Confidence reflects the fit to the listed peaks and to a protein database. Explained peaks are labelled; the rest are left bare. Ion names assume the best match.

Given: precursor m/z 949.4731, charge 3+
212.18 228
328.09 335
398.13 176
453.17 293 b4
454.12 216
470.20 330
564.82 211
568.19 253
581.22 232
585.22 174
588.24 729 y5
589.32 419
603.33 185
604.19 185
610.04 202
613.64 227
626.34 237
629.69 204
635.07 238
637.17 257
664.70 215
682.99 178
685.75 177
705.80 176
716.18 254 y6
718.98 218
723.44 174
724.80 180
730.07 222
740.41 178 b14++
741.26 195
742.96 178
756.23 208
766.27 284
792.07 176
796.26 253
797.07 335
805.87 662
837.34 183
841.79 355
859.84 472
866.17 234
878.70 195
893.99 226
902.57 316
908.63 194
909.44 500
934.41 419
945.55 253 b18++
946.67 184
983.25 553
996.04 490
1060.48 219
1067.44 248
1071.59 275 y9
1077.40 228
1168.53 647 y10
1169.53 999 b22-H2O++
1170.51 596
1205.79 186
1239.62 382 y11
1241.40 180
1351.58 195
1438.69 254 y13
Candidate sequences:
#1 NQPITQGQDPTEVAQAPNLQQPSQTR	90%
PTMs: none; Elemental formula: C118H192N38O44; Precursor mass error: +0.7 ppm; Cleavages seen: 9 of 25; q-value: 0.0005; Measured neutral mass: 2845.397 Da

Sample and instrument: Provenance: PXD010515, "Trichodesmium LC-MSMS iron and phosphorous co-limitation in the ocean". Organism: Trichodesmium erythraeum IMS101. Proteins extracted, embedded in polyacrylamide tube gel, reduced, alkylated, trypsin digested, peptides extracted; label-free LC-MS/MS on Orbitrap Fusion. The sample: strain: IMS101. Proteolysis was carried out with trypsin. Measured on Orbitrap Fusion. Fragment m/z values are accurate only to about 0.5.